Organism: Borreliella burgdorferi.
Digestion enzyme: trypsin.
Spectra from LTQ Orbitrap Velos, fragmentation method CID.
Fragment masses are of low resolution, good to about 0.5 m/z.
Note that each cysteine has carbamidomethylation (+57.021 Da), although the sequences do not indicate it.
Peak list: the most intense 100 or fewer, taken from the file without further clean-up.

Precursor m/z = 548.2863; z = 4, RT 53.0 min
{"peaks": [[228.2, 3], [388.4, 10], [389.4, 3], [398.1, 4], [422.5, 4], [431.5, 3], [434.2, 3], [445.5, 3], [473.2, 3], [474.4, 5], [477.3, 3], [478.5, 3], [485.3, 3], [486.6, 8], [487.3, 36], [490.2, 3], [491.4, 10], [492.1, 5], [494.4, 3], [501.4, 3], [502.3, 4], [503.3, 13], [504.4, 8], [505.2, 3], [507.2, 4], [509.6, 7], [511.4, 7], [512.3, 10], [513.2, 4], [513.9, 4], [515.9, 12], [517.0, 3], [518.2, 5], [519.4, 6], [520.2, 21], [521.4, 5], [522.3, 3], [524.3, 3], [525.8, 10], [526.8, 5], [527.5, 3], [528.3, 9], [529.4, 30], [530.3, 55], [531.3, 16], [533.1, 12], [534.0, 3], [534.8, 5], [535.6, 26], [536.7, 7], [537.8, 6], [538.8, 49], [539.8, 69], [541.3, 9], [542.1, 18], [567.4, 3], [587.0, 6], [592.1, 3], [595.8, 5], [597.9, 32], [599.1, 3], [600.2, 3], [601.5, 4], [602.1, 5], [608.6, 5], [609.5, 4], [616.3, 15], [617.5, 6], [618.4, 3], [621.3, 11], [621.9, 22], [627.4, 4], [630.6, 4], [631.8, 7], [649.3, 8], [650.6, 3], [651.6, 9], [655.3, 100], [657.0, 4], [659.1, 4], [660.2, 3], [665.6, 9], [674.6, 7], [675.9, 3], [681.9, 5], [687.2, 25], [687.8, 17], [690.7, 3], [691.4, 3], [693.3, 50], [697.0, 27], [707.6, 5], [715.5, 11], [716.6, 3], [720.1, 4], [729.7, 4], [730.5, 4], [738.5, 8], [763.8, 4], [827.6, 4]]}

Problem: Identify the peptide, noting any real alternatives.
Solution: {"LNTAHQSHEDTIKVIDNVR": "very strong"}

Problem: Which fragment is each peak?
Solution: 388.4 (y3 +NVR), 503.3 (y4 +D), 616.3 (y5 +I), 715.5 (y6 +V), 529.4 (y9^2 +TIK), 651.6 (y11^2 +ED), 597.9 (y15^3), 655.3 (y17^3 +TA), 693.3 (y18^3 +N), 228.2 (b2 +LN), 738.5 (b13^2), 525.8 (b14^3 +V), 665.6 (b6 or b12-H2O^2), 389.4 (y3 M+1), 716.6 (y6 M+1)

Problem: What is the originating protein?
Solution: Pyruvate kinase (pyk, O51323), residues 35 to 53.

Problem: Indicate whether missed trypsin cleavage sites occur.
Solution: The sequence shows 1: after K13.

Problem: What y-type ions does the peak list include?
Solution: y3, y4, y5, y6, y9, y11, y15, y17 and y18.